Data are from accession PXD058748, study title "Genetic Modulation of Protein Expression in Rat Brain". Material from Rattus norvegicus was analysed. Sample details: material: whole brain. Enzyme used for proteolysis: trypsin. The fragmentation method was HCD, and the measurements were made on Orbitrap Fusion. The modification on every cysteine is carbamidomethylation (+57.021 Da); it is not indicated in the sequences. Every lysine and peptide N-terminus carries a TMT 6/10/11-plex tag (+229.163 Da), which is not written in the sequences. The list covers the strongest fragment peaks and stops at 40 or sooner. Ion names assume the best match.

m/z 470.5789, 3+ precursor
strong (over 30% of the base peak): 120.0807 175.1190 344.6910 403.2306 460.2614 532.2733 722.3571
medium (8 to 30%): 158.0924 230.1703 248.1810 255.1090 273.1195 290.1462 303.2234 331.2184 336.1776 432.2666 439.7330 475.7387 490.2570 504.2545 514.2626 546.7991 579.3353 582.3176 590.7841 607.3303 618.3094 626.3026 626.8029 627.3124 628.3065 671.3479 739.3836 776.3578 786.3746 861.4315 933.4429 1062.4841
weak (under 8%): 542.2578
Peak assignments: 175.1190 -> y1 +R; 290.1462 -> y2 +D; 403.2306 -> y3 +L; 532.2733 -> y4 +E; 344.6910 -> y5 2+ +R; 475.7387 -> y7 2+ +FD; 331.2184 -> b1 +T; 460.2614 -> b2 +E; 607.3303 -> b3 +F; 722.3571 -> b4 +D; 439.7330 -> b5 2+ +R; 504.2545 -> b6 2+ +E; 618.3094 -> b8 2+ +LD; 158.0924 -> y1-NH3; 273.1195 -> y2-NH3; 514.2626 -> y4-H2O; 671.3479 -> y5-NH3; 336.1776 -> y5-NH3 2+; 786.3746 -> y6-NH3; 933.4429 -> y7-NH3; 1062.4841 -> y8-NH3; 861.4315 -> b5-NH3; 303.2234 -> a1; 432.2666 -> a2; 579.3353 -> a3; 120.0807 -> imm. F; 230.1703 -> intact tag
Match: TEFDRELDR [99%]
Modified residues: only the fixed ones | Calculated mass: 1408.7149 Da | Precursor mass error: -0.1 ppm | Intensity explained: 79% | Backbone bonds with an ion: 8 of 8 | Observed mass: 1408.715 Da